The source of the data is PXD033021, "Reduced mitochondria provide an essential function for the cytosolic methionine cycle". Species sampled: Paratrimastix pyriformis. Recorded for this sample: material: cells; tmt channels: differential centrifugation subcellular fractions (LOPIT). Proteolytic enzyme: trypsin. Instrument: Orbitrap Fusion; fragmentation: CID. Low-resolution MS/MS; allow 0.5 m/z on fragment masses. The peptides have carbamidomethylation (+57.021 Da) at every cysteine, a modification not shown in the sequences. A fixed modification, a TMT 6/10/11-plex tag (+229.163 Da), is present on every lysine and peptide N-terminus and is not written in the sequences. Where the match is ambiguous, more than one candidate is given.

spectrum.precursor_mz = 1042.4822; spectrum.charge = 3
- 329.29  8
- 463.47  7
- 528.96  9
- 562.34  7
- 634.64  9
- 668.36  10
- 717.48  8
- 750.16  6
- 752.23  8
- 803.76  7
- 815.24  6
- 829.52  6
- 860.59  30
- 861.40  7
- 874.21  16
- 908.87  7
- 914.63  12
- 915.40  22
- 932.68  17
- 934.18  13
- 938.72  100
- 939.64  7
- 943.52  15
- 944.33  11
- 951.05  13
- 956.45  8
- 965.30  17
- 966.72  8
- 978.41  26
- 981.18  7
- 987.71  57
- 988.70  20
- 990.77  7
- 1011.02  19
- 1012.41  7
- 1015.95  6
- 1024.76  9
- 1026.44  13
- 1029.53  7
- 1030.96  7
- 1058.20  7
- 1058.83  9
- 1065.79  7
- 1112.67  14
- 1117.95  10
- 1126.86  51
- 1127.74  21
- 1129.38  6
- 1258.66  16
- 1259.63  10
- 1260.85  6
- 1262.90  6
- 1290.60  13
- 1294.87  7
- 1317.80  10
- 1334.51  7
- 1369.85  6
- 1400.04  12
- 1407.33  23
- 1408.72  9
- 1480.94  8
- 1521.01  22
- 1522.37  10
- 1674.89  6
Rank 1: VPNQFQLSDFDGDVHWHPDDYAFF
Match probability: 0.99
Modified residues: only the fixed ones | Elemental formula: C144[13C]4H194N33[15N]O42 | Calculated monoisotopic mass: 3124.4194 Da | Share of listed intensity explained: 50% | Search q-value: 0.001 | Protein: Uncharacterized protein (PAPYR_6354, A0ABQ8UFN8) | Organism: Paratrimastix pyriformis
Ions assigned: y7 (874.21), y10 +HWH (1334.51), y11²⁺ +V (717.48), y13²⁺ +GD (803.76), y15²⁺ +FD (934.18), b1 +V (329.29), b4 +PNQ (668.36), b6 +FQ (943.52), b7²⁺ +L (528.96), b9 +SD (1258.66), b15²⁺ (965.30), b16²⁺ +W (1058.20), b17²⁺ +H (1126.86), b22²⁺ (1407.33), b22³⁺ (938.72), b23²⁺ +F (1480.94), b23³⁺ (987.71), y17-H2O²⁺ (1026.44), b13-H2O (1674.89), b20³⁺ or y14²⁺ (860.59), b6+i (944.33), b9+i (1259.63)